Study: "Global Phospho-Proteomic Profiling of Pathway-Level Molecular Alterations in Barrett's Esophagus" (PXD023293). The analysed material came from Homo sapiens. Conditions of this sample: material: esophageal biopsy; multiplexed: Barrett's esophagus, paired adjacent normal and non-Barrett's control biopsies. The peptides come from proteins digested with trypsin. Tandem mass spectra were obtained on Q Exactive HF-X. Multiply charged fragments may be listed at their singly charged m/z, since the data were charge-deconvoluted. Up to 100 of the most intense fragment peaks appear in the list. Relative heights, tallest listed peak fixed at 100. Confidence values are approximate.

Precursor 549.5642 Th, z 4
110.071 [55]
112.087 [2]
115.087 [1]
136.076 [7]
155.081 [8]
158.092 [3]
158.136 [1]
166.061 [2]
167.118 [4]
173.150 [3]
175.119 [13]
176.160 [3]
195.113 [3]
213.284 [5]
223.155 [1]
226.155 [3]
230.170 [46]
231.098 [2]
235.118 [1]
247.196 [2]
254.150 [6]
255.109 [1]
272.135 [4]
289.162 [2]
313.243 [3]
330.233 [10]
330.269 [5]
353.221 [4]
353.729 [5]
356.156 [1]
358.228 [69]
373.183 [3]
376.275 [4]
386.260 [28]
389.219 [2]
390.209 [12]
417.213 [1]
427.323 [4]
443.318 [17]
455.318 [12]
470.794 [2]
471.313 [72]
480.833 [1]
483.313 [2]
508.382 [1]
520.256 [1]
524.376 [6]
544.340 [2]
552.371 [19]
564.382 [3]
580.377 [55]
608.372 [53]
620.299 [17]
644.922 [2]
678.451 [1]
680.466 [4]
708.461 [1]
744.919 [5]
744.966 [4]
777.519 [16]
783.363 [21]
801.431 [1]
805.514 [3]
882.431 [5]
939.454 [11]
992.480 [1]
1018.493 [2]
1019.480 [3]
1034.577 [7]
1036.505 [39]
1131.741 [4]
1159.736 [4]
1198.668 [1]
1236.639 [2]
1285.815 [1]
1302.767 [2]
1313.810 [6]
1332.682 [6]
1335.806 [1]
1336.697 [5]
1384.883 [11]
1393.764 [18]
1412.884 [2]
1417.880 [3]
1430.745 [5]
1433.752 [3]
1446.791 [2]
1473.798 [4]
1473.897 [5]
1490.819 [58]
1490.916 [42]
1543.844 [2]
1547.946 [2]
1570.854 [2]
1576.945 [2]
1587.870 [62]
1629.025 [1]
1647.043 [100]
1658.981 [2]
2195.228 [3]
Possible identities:
* [+229.1629]-QIHPPK[+229.1629]PGVYTETNR (confidence 0.99)
Chemical formula: C93[13C]8H161N25[15N]2O27
Theoretical neutral mass: 2194.2264 Da
Matched intensity: 71%
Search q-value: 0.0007
Taxon: Homo sapiens
Observed mass: 2194.228 Da
Residues whose order the peaks leave open: T11-E12
Assignments:
mz,ion
471.313,b2
358.228,b1
1587.870,y12
1490.819,y11
580.377,b6^2
110.071,imm(H)
608.372,b3
230.170,tag ion
1036.505,y9
783.363,y6
552.371,PPK[+229.1629] internal
1393.764,y10
620.299,y5
443.318,a2
175.119,y1
455.318,PK[+229.1629] internal
390.209,y3
1384.883,a9
939.454,y8
330.233,a1
155.081,PG internal
136.076,imm(Y)
1313.810,b8
254.150,PGV internal
882.431,y7
427.323,PK[+229.1629]-CO internal
1131.741,a6
1473.798,y11-NH3
272.135,y2-NH3
167.118,PP-CO internal
1159.736,b6
2195.228,precursor
158.092,y1-NH3
195.113,PP internal
805.514,PPK[+229.1629]PGV internal
373.183,y3-NH3
1019.480,y9-NH3
112.087,imm(R-NH3)
1018.493,y9-H2O
289.162,y2
1570.854,y12-NH3
1658.981,b11-H2O
1412.884,b9
231.098,TE internal
235.118,HP internal
417.213,PGVY internal
1285.815,a8
708.461,PK[+229.1629]PGV internal